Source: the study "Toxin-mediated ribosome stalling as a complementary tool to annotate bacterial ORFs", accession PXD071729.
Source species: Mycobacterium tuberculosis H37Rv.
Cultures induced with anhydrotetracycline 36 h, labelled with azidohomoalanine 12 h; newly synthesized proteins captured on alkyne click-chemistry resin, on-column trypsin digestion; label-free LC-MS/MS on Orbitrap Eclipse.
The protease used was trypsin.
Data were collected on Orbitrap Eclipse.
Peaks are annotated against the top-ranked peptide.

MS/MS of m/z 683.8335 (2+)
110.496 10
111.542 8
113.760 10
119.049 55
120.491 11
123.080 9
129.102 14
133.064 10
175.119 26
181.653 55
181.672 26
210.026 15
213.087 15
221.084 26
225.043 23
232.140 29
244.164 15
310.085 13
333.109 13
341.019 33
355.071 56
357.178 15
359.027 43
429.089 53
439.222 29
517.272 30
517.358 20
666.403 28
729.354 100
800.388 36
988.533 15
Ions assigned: 175.119 -> y1; 232.140 -> y2; 357.178 -> internal LDQ; 439.222 -> b4; 517.272 -> y5; 729.354 -> y7; 800.388 -> y8
Hits:
1. [Gln->pyro-Glu]-QVLDQAPDAVDGR (99%)
Precursor error: -0.0 ppm
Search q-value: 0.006
Species: Mycobacterium tuberculosis
Neutral mass: 1365.652 Da
Order not shown by the fragments: Q1-D4, P7-D8, A9-D11